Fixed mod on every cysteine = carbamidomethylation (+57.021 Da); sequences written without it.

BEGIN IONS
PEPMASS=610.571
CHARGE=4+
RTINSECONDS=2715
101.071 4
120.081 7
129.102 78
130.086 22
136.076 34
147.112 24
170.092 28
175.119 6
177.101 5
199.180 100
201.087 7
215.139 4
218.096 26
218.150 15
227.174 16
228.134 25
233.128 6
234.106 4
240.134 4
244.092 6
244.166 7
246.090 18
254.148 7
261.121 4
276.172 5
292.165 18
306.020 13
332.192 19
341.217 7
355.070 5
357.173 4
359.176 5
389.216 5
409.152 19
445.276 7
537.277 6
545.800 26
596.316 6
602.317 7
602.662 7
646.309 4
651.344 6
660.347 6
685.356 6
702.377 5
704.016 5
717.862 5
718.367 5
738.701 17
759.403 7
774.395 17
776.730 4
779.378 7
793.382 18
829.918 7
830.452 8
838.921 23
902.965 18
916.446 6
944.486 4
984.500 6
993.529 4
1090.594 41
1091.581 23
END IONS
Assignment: IINMYKEIDQTPYKQEINAK
Conf.: 0.99
Share of listed intensity explained: 76%
Protein match: Aldehyde oxidase (AOX1, Q06278)
Protein positions: 952-971
Precursor neutral mass: 2438.255 Da
Peaks accounted for: 101.07 immonium Q | 129.10 y1-18 | 130.09 y1-17 | 136.08 immonium Y | 147.11 y1 | 199.18 a2 | 218.10 internal-NM-28 | 218.15 y2 | 227.17 b2 | 228.13 internal-IN | 233.13 internal-PY-28 | 244.09 internal-DQ | 246.09 internal-NM | 261.12 internal-PY | 292.17 internal-YK | 332.19 y3 | 341.22 b3 | 357.17 internal-IDQ | 359.18 internal-INM | 389.22 internal-PYK | 409.15 internal-NMY | 445.28 y4 | 537.28 y9-17^2 | 545.80 y9^2 | 596.32 y10^2 | 602.32 y15^3 | 651.34 y11-18^2 | 660.35 y11^2 | 685.36 y6-17 | 702.38 y6 | 717.86 y12^2 | 718.37 y12^2 isotope | 759.40 internal-PYKQEI | 774.40 y13^2 | 829.92 y14-18^2 | 838.92 y14^2 | 902.97 y15^2 | 984.50 y16^2 | 993.53 y8 | 1090.59 y9

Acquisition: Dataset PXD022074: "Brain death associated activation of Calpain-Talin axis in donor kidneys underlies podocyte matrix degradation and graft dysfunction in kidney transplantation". The sample analysed here came from Homo sapiens. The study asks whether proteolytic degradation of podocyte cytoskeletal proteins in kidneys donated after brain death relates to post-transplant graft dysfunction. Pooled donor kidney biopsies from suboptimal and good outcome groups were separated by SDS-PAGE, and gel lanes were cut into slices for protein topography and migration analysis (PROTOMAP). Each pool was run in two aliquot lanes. Recorded for this sample: run type: fraction series; material: kidney cortex biopsy, pooled; fraction: gel slice 06. Proteolytic enzyme: trypsin. Source instrument: Q Exactive HF.